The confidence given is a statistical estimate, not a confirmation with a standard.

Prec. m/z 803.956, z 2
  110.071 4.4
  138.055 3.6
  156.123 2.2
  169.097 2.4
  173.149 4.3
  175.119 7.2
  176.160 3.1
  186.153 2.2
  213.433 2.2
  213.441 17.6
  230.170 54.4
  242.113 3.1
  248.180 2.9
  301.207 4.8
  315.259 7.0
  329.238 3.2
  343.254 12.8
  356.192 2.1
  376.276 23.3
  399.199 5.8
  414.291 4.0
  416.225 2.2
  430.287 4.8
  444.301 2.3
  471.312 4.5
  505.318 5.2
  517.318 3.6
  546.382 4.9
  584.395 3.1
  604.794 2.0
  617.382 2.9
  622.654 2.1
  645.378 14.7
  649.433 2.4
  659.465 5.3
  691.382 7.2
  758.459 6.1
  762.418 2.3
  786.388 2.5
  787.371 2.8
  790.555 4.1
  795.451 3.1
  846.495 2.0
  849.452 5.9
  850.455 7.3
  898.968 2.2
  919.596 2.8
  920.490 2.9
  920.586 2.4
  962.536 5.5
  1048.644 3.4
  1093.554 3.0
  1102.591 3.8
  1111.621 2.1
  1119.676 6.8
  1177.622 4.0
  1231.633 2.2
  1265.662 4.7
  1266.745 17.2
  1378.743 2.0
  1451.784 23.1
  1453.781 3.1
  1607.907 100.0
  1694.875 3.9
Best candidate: [TMT6plex]-LSSQISAGEEK[TMT6plex]
Probability: 0.99
Other candidates: nothing close
PTMs: a TMT 6/10/11-plex tag on the N-terminus and a TMT 6/10/11-plex tag on K11
Share of listed intensity explained: 36%
Cleavages seen: 9 of 10
Taxon: Homo sapiens
Order taken from the database: G8-E9
Assigned peaks: 376.276: y1+, 505.318: y2+, 691.382: y4+, 762.418: y5+, 849.452: y6+, 962.536: y7+, 1177.622: y9+, 343.254: b1+, 430.287: b2+, 517.318: b3+, 645.378: b4+, 758.459: b5+, 1102.591: b9+, 1231.633: b10+, 416.225: y6-H2O++, 315.259: a1+, 617.382: a4+, 230.170: whole tag

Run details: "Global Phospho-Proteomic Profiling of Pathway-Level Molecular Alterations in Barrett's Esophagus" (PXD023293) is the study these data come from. Organism(s): Homo sapiens. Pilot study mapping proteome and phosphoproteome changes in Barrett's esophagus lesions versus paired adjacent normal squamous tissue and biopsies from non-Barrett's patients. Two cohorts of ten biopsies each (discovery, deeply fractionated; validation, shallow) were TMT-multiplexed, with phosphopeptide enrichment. The sample: material: esophageal biopsy; multiplexed: Barrett's esophagus, paired adjacent normal and non-Barrett's control biopsies. Protease: trypsin. The mass spectrometer was Q Exactive HF-X. Charge deconvolution was applied to those fragments whose charge was readable.